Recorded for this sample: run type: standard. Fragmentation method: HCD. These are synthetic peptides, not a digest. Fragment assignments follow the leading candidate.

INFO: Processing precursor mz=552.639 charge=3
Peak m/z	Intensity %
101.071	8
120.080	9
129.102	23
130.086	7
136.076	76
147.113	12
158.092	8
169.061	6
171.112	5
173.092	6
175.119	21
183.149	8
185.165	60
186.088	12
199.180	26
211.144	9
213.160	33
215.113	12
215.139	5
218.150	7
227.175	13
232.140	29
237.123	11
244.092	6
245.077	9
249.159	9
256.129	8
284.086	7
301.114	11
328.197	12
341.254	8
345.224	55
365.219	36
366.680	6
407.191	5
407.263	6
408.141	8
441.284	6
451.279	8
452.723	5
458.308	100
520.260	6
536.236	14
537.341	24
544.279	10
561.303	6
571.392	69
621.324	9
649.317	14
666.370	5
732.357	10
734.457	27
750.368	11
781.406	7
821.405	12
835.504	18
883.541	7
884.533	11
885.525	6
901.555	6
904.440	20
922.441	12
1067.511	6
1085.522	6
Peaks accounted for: 458.308 -> y4; 136.076 -> imm. Y; 571.392 -> y5; 345.224 -> y3; 232.140 -> y2; 734.457 -> y6; 199.180 -> internal LL-CO; 175.119 -> y1; 904.440 -> b8-H2O; 835.504 -> y7; 649.317 -> b5; 536.236 -> b4; 227.175 -> internal LL; 328.197 -> y3-NH3; 215.113 -> y2-NH3; 922.441 -> b8; 821.405 -> b7; 750.368 -> b6; 732.357 -> b6-H2O; 621.324 -> a5; 245.077 -> internal DE; 158.092 -> y1-NH3; 408.141 -> internal YDE; 1085.522 -> b9; 366.680 -> b6-H2O^2; 1067.511 -> b9-H2O; 173.092 -> internal TA; 441.284 -> y4-NH3; 171.112 -> internal LG; 452.723 -> b8-H2O^2; 407.191 -> b3; 215.139 -> internal IT
Best match: KYDEITATYLLLGR
Est. probability: 99%
Modified residues: none
Calculated monoisotopic mass: 1654.8930 Da
Neutral mass: 1654.895 Da
Residues whose order the peaks leave open: K1-D3